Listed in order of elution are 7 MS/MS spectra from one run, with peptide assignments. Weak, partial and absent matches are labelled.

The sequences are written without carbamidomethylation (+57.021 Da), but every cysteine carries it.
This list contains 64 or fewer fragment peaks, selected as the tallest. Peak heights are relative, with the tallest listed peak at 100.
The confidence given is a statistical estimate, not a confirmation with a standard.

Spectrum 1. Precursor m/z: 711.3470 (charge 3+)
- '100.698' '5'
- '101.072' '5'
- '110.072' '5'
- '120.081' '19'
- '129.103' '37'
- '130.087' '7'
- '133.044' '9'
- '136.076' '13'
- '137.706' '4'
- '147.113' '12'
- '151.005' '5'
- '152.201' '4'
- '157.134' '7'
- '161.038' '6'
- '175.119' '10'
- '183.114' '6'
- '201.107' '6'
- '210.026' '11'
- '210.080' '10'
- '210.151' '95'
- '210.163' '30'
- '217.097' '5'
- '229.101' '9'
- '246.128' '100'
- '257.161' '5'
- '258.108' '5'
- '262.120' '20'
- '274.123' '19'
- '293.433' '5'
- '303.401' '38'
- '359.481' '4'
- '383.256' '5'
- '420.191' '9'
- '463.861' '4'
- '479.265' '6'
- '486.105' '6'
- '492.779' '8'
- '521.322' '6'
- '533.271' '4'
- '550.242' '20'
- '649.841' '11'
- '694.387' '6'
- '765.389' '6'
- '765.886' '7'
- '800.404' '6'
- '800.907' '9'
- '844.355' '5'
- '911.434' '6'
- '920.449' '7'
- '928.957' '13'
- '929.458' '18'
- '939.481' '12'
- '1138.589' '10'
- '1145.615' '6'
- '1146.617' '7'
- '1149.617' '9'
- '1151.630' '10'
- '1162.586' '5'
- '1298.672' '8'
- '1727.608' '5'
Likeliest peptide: CIEQATEHANNRVQFGQK as its M+2 isotope (probable)
Calculated monoisotopic mass: 2129.0072 Da; Bond coverage: 5 of 17; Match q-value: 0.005; Stretches of unproven order: C1-I2, E3-Q4, A5-E7, H8-Q14, F15-Q17
Fragment matches:
- '100.698' '5' = ?
- '101.072' '5' = Q immonium
- '110.072' '5' = H immonium
- '120.081' '19' = F immonium
- '129.103' '37' = y1-H2O
- '130.087' '7' = y1-NH3
- '133.044' '9' = a1
- '136.076' '13' = ?
- '137.706' '4' = ?
- '147.113' '12' = y1
- '151.005' '5' = ?
- '152.201' '4' = ?
- '157.134' '7' = ?
- '161.038' '6' = ?
- '175.119' '10' = ?
- '183.114' '6' = ?
- '201.107' '6' = ?
- '210.026' '11' = ?
- '210.080' '10' = ?
- '210.151' '95' = ?
- '210.163' '30' = ?
- '217.097' '5' = ?
- '229.101' '9' = ?
- '246.128' '100' = a2
- '257.161' '5' = y2-H2O
- '258.108' '5' = ?
- '262.120' '20' = ?
- '274.123' '19' = b2
- '293.433' '5' = ?
- '303.401' '38' = ?
- '359.481' '4' = ?
- '383.256' '5' = ?
- '420.191' '9' = ?
- '463.861' '4' = ?
- '479.265' '6' = y4
- '486.105' '6' = ?
- '492.779' '8' = ?
- '521.322' '6' = ?
- '533.271' '4' = ?
- '550.242' '20' = ?
- '649.841' '11' = y11^2
- '694.387' '6' = ?
- '765.389' '6' = ?
- '765.886' '7' = ?
- '800.404' '6' = y14^2
- '800.907' '9' = y14^2 isotope
- '844.355' '5' = ?
- '911.434' '6' = ?
- '920.449' '7' = y16-NH3^2
- '928.957' '13' = y16^2
- '929.458' '18' = y16^2 isotope
- '939.481' '12' = ?
- '1138.589' '10' = ?
- '1145.615' '6' = ?
- '1146.617' '7' = ?
- '1149.617' '9' = ?
- '1151.630' '10' = ?
- '1162.586' '5' = ?
- '1298.672' '8' = y11
- '1727.608' '5' = ?

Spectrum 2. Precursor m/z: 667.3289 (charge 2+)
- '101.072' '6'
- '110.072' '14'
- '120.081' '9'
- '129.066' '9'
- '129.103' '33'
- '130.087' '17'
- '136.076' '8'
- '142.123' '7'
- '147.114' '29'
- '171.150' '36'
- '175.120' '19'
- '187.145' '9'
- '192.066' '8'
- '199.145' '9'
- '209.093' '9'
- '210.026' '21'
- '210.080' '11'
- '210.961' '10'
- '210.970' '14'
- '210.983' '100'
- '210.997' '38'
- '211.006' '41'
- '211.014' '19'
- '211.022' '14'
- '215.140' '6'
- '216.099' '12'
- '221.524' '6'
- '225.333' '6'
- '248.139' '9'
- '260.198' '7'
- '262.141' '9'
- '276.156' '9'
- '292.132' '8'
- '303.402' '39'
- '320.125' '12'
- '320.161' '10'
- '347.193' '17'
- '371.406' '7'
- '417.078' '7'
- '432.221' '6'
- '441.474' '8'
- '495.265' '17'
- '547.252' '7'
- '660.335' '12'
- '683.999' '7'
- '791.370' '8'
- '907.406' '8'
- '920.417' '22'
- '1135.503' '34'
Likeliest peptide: VVSQEMLDEQR (secure)
Calculated monoisotopic mass: 1332.6344 Da; Bond coverage: 7 of 10; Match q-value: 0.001; Protein: Large ribosomal subunit protein uL16m (mRpL16, O46082); Taxon: Drosophila melanogaster; Specificity: one end was not made by the enzyme; Stretches of unproven order: S3-Q4, E9-Q10
Fragment matches:
- '101.072' '6' = Q immonium
- '110.072' '14' = ?
- '120.081' '9' = ?
- '129.066' '9' = ?
- '129.103' '33' = ?
- '130.087' '17' = ?
- '136.076' '8' = ?
- '142.123' '7' = ?
- '147.114' '29' = ?
- '171.150' '36' = a2
- '175.120' '19' = y1
- '187.145' '9' = ?
- '192.066' '8' = ?
- '199.145' '9' = b2
- '209.093' '9' = ?
- '210.026' '21' = ?
- '210.080' '11' = ?
- '210.961' '10' = ?
- '210.970' '14' = ?
- '210.983' '100' = ?
- '210.997' '38' = ?
- '211.006' '41' = ?
- '211.014' '19' = ?
- '211.022' '14' = ?
- '215.140' '6' = ?
- '216.099' '12' = ?
- '221.524' '6' = ?
- '225.333' '6' = ?
- '248.139' '9' = ?
- '260.198' '7' = ?
- '262.141' '9' = ?
- '276.156' '9' = ?
- '292.132' '8' = ?
- '303.402' '39' = ?
- '320.125' '12' = ?
- '320.161' '10' = ?
- '347.193' '17' = ?
- '371.406' '7' = ?
- '417.078' '7' = ?
- '432.221' '6' = y3
- '441.474' '8' = ?
- '495.265' '17' = ?
- '547.252' '7' = y4
- '660.335' '12' = y5
- '683.999' '7' = ?
- '791.370' '8' = y6
- '907.406' '8' = ?
- '920.417' '22' = y7
- '1135.503' '34' = y9

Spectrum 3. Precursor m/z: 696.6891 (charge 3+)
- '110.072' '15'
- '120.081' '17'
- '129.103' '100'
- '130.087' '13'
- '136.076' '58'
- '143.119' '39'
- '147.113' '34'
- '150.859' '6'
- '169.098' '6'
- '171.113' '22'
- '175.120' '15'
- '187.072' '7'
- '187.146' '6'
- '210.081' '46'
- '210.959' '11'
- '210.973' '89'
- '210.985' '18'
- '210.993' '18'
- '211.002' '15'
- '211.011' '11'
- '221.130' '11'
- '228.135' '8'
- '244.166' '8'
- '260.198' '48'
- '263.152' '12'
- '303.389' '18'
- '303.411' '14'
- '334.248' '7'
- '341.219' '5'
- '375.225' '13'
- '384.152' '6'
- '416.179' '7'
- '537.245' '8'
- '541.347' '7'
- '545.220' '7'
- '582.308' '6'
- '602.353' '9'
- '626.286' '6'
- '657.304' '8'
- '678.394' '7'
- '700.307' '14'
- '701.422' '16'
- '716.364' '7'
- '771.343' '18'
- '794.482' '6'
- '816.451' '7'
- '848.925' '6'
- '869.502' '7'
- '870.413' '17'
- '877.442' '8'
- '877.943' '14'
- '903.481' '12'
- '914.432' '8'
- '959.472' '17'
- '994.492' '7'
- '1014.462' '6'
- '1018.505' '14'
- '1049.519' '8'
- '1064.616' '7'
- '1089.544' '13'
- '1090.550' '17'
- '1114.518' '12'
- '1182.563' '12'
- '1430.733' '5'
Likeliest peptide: VAYGHENVKADSDVNIDLK as its M+1 isotope (secure)
Calculated monoisotopic mass: 2086.0331 Da; Bond coverage: 16 of 18; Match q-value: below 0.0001; Protein: Voltage-dependent anion-selective channel (porin, Q94920); Taxon: Drosophila melanogaster; Stretches of unproven order: H5-E6, N15-I16
Fragment matches:
- '110.072' '15' = H immonium
- '120.081' '17' = ?
- '129.103' '100' = y1-H2O
- '130.087' '13' = y1-NH3
- '136.076' '58' = Y immonium
- '143.119' '39' = a2
- '147.113' '34' = y1
- '150.859' '6' = ?
- '169.098' '6' = ?
- '171.113' '22' = b2
- '175.120' '15' = ?
- '187.072' '7' = ?
- '187.146' '6' = ?
- '210.081' '46' = ?
- '210.959' '11' = ?
- '210.973' '89' = ?
- '210.985' '18' = ?
- '210.993' '18' = ?
- '211.002' '15' = ?
- '211.011' '11' = ?
- '221.130' '11' = ?
- '228.135' '8' = ?
- '244.166' '8' = ?
- '260.198' '48' = y2
- '263.152' '12' = ?
- '303.389' '18' = ?
- '303.411' '14' = ?
- '334.248' '7' = ?
- '341.219' '5' = ?
- '375.225' '13' = y3
- '384.152' '6' = ?
- '416.179' '7' = int(SDVN)
- '537.245' '8' = ?
- '541.347' '7' = ?
- '545.220' '7' = ?
- '582.308' '6' = ?
- '602.353' '9' = y5
- '626.286' '6' = ?
- '657.304' '8' = b6
- '678.394' '7' = ?
- '700.307' '14' = ?
- '701.422' '16' = y6
- '716.364' '7' = ?
- '771.343' '18' = b7
- '794.482' '6' = ?
- '816.451' '7' = y7
- '848.925' '6' = y15^2
- '869.502' '7' = ?
- '870.413' '17' = b8
- '877.442' '8' = y16^2
- '877.943' '14' = y16^2 isotope
- '903.481' '12' = y8
- '914.432' '8' = b17^2
- '959.472' '17' = ?
- '994.492' '7' = y18^2
- '1014.462' '6' = ?
- '1018.505' '14' = y9
- '1049.519' '8' = ?
- '1064.616' '7' = ?
- '1089.544' '13' = y10
- '1090.550' '17' = y10 isotope
- '1114.518' '12' = ?
- '1182.563' '12' = ?
- '1430.733' '5' = ?

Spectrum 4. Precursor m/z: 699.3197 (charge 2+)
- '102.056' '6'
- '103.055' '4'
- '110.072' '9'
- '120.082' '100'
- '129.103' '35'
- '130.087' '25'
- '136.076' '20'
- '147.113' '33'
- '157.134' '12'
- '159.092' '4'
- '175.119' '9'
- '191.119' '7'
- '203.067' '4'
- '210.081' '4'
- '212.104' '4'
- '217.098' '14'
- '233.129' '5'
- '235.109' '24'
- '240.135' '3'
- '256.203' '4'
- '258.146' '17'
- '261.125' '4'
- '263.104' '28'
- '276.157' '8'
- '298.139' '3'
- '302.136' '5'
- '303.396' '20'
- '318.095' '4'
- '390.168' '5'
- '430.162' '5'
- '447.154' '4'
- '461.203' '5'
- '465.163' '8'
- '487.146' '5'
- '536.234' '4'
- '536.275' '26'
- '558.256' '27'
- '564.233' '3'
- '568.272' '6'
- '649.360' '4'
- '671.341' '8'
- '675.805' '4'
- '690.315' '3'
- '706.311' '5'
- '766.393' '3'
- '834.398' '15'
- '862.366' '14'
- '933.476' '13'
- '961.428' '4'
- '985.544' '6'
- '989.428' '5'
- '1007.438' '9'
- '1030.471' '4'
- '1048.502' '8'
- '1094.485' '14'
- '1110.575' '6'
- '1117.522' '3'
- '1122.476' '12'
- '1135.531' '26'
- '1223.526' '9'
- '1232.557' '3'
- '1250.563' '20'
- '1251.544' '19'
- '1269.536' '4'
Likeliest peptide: unidentified

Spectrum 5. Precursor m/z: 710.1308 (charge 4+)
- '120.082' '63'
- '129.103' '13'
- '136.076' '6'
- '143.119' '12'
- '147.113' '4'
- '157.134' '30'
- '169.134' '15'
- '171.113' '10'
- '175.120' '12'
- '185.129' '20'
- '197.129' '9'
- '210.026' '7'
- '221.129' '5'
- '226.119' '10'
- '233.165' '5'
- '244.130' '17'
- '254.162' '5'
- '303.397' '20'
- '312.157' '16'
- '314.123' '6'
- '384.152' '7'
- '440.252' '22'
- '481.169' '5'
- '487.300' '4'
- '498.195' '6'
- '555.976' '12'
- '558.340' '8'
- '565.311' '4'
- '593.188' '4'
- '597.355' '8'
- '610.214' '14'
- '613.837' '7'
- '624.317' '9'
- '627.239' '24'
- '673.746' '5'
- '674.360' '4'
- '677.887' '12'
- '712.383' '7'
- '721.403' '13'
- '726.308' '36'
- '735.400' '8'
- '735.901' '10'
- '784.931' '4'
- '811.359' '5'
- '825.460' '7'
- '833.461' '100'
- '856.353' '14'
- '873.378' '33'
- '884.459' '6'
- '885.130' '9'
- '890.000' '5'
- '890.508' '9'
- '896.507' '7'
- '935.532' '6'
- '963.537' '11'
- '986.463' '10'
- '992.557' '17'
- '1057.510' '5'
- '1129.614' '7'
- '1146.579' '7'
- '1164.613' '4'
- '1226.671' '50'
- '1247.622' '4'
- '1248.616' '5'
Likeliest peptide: IAPGDNNEVFIPVDKPHGTIYAQLAR as its M+2 isotope (secure)
Calculated monoisotopic mass: 2834.4715 Da; Bond coverage: 16 of 25; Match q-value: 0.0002; Stretches of unproven order: I1-A2, P3-E8, T19-I20, Q23-A25
Fragment matches:
- '120.082' '63' = F immonium
- '129.103' '13' = ?
- '136.076' '6' = Y immonium
- '143.119' '12' = ?
- '147.113' '4' = ?
- '157.134' '30' = a2
- '169.134' '15' = int(PV-CO)
- '171.113' '10' = ?
- '175.120' '12' = y1
- '185.129' '20' = b2
- '197.129' '9' = int(PV)
- '210.026' '7' = ?
- '221.129' '5' = ?
- '226.119' '10' = int(APG)
- '233.165' '5' = ?
- '244.130' '17' = int(DK)
- '254.162' '5' = ?
- '303.397' '20' = ?
- '312.157' '16' = int(PVD)
- '314.123' '6' = ?
- '384.152' '7' = int(PGDN)
- '440.252' '22' = int(PVDK)
- '481.169' '5' = ?
- '487.300' '4' = y4
- '498.195' '6' = int(PGDNN)
- '555.976' '12' = y15^3
- '558.340' '8' = y5
- '565.311' '4' = y10^2
- '593.188' '4' = ?
- '597.355' '8' = ?
- '610.214' '14' = ?
- '613.837' '7' = y11^2
- '624.317' '9' = ?
- '627.239' '24' = int(PGDNNE)
- '673.746' '5' = ?
- '674.360' '4' = int(PVDKPH)
- '677.887' '12' = y12^2
- '712.383' '7' = ?
- '721.403' '13' = y6
- '726.308' '36' = ?
- '735.400' '8' = y13^2
- '735.901' '10' = y13^2 isotope
- '784.931' '4' = y14^2
- '811.359' '5' = b8
- '825.460' '7' = ?
- '833.461' '100' = y15^2
- '856.353' '14' = ?
- '873.378' '33' = ?
- '884.459' '6' = y24^3
- '885.130' '9' = ?
- '890.000' '5' = y16^2
- '890.508' '9' = y16^2 isotope
- '896.507' '7' = ?
- '935.532' '6' = y8
- '963.537' '11' = y17^2
- '986.463' '10' = ?
- '992.557' '17' = y9
- '1057.510' '5' = b10
- '1129.614' '7' = y10
- '1146.579' '7' = ?
- '1164.613' '4' = ?
- '1226.671' '50' = y11
- '1247.622' '4' = ?
- '1248.616' '5' = ?

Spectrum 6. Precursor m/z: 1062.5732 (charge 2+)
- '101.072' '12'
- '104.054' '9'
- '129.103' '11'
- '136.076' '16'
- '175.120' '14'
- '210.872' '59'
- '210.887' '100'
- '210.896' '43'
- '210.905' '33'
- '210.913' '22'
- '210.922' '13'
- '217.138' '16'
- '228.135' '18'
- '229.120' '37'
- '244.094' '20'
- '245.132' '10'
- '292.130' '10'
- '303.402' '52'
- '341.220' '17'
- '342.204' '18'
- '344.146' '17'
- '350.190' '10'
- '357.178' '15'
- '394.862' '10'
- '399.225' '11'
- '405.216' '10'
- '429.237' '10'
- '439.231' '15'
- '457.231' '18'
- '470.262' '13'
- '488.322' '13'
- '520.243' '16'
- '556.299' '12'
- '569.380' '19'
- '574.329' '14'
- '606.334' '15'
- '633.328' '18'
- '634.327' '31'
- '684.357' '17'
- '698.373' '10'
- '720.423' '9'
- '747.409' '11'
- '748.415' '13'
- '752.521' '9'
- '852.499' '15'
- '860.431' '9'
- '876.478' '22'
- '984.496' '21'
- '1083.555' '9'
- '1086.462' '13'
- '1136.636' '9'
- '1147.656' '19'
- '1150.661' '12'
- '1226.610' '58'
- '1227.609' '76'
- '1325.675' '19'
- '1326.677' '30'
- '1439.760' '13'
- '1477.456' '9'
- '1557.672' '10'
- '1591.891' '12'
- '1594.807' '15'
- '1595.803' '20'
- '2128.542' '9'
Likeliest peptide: VEDIVQIVPGQVAHNFSNR as its M+2 isotope (favoured)
Fragment matches:
- '101.072' '12' = Q immonium
- '104.054' '9' = ?
- '129.103' '11' = ?
- '136.076' '16' = ?
- '175.120' '14' = y1
- '210.872' '59' = ?
- '210.887' '100' = ?
- '210.896' '43' = ?
- '210.905' '33' = ?
- '210.913' '22' = ?
- '210.922' '13' = ?
- '217.138' '16' = ?
- '228.135' '18' = ?
- '229.120' '37' = b2
- '244.094' '20' = ?
- '245.132' '10' = ?
- '292.130' '10' = ?
- '303.402' '52' = ?
- '341.220' '17' = ?
- '342.204' '18' = ?
- '344.146' '17' = b3
- '350.190' '10' = ?
- '357.178' '15' = ?
- '394.862' '10' = ?
- '399.225' '11' = ?
- '405.216' '10' = ?
- '429.237' '10' = a4
- '439.231' '15' = ?
- '457.231' '18' = b4
- '470.262' '13' = ?
- '488.322' '13' = ?
- '520.243' '16' = ?
- '556.299' '12' = b5
- '569.380' '19' = ?
- '574.329' '14' = ?
- '606.334' '15' = ?
- '633.328' '18' = ?
- '634.327' '31' = ?
- '684.357' '17' = b6
- '698.373' '10' = ?
- '720.423' '9' = ?
- '747.409' '11' = ?
- '748.415' '13' = ?
- '752.521' '9' = ?
- '852.499' '15' = ?
- '860.431' '9' = ?
- '876.478' '22' = ?
- '984.496' '21' = ?
- '1083.555' '9' = ?
- '1086.462' '13' = ?
- '1136.636' '9' = ?
- '1147.656' '19' = ?
- '1150.661' '12' = ?
- '1226.610' '58' = y11
- '1227.609' '76' = y11 isotope
- '1325.675' '19' = y12
- '1326.677' '30' = y12 isotope
- '1439.760' '13' = ?
- '1477.456' '9' = ?
- '1557.672' '10' = ?
- '1591.891' '12' = ?
- '1594.807' '15' = ?
- '1595.803' '20' = ?
- '2128.542' '9' = ?

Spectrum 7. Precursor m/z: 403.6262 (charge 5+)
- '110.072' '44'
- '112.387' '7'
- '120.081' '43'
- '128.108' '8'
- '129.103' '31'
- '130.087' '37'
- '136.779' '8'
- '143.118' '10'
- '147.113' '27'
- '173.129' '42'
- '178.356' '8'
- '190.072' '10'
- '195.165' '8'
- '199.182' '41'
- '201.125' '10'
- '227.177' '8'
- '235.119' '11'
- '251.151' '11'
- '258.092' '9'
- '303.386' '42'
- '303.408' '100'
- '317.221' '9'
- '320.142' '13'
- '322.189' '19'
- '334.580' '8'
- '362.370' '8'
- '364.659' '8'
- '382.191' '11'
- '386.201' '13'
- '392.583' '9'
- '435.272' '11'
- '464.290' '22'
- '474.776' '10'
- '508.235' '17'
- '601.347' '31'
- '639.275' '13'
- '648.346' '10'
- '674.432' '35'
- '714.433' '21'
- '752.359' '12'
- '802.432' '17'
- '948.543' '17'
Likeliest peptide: LLSPCLHMLPHLHFGLK as its M+1 isotope (probable)
Calculated monoisotopic mass: 2012.0852 Da; Bond coverage: 7 of 16; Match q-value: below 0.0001; Stretches of unproven order: S3-L9, P10-H11, G15-L16
Fragment matches:
- '110.072' '44' = H immonium
- '112.387' '7' = ?
- '120.081' '43' = F immonium
- '128.108' '8' = ?
- '129.103' '31' = y1-H2O
- '130.087' '37' = y1-NH3
- '136.779' '8' = ?
- '143.118' '10' = ?
- '147.113' '27' = y1
- '173.129' '42' = ?
- '178.356' '8' = ?
- '190.072' '10' = ?
- '195.165' '8' = ?
- '199.182' '41' = a2
- '201.125' '10' = ?
- '227.177' '8' = b2
- '235.119' '11' = ?
- '251.151' '11' = ?
- '258.092' '9' = ?
- '303.386' '42' = ?
- '303.408' '100' = ?
- '317.221' '9' = y3
- '320.142' '13' = ?
- '322.189' '19' = ?
- '334.580' '8' = ?
- '362.370' '8' = ?
- '364.659' '8' = ?
- '382.191' '11' = int(LHM)
- '386.201' '13' = ?
- '392.583' '9' = ?
- '435.272' '11' = ?
- '464.290' '22' = y4
- '474.776' '10' = y8^2
- '508.235' '17' = int(PCLH)
- '601.347' '31' = y5
- '639.275' '13' = int(PCLHM)
- '648.346' '10' = ?
- '674.432' '35' = ?
- '714.433' '21' = y6
- '752.359' '12' = int(PCLHML)
- '802.432' '17' = ?
- '948.543' '17' = y8

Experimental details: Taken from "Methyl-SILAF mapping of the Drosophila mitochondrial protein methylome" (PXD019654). The sample originates from Drosophila melanogaster. The digest was prepared with trypsin. Peptides were fragmented with HCD.